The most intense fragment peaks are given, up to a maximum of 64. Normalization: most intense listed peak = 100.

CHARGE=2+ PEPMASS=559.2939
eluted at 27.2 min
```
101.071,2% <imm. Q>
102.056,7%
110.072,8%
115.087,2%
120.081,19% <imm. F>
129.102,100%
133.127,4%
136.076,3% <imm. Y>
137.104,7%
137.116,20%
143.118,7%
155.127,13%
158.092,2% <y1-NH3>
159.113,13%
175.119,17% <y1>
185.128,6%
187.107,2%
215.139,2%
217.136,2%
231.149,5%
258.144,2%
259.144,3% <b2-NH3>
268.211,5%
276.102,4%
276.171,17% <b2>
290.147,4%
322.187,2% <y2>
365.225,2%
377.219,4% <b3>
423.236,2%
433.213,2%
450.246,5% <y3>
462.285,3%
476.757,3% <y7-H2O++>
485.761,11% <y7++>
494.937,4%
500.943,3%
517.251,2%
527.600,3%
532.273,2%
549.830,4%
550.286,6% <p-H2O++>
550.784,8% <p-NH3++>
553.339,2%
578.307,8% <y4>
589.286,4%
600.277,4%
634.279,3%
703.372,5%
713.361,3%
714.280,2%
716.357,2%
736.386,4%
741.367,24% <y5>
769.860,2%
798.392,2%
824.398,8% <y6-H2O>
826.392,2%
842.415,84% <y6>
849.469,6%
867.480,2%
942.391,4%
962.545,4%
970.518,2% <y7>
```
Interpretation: FKTYQQFR
Estimated probability: 0.99
Alternatives: none in contention
Mods: none
Elemental formula: C53H76N14O13
Precursor error: +1.4 ppm
Matched intensity: 45%
Protein: Structural maintenance of chromosomes protein 6 (SMC6, Q96SB8)
Protein positions: 927-934
Species: Homo sapiens
Measured neutral mass: 1116.573 Da

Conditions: Species: Homo sapiens. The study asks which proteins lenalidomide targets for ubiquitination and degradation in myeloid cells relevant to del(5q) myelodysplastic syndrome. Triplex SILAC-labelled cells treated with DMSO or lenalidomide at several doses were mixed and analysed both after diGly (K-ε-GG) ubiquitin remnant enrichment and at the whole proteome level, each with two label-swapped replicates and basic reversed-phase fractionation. Sample details: extract: whole proteome; method: triplex SILAC (light/medium/heavy), basic reversed-phase fractionation, Q Exactive; silac mix: light lenalidomide 1 uM, medium lenalidomide 10 uM, heavy DMSO; fraction: 05. Proteins were proteolysed with trypsin. The technique used to fragment the peptides was HCD.